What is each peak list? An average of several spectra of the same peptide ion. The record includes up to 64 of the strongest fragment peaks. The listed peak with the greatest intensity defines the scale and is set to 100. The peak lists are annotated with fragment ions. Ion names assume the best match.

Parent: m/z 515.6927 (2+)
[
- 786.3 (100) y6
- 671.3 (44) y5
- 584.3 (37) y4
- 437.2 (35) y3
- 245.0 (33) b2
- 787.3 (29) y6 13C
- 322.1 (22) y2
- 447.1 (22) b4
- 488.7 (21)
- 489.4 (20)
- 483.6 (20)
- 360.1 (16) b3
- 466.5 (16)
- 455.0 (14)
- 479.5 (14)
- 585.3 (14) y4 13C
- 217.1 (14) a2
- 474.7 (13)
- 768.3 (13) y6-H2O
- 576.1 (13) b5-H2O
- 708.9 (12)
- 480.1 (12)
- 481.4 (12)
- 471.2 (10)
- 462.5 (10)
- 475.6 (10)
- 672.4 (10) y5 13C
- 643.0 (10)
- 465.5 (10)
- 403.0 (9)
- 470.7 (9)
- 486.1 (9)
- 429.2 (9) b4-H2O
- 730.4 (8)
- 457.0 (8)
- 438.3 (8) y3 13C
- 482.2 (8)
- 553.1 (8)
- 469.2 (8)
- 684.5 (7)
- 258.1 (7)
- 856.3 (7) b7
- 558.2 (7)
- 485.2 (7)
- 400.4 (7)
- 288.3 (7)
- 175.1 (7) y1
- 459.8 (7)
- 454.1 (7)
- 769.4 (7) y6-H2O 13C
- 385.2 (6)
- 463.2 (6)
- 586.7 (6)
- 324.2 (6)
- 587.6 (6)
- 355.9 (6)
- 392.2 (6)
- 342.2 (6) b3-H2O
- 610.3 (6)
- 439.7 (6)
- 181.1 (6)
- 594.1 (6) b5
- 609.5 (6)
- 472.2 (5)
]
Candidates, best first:
1) DEDSFDM[Oxidation]R - 99%
Mods: oxidation on M7; Formula: C40H59N11O19S; Monoisotopic mass: 1029.3709 Da; Matched intensity: 53%; Bonds covered: 6 of 7; From protein: N-terminal acetyltransferase B complex catalytic subunit naa20 (naa20, O74457); Location: 145-152; Protein's organism: Schizosaccharomyces pombe; Residues the ladder does not order: D1-E2

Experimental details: The sample was obtained from Schizosaccharomyces pombe. Fragment ions were generated by CID. Fragment m/z values are accurate only to about 0.5.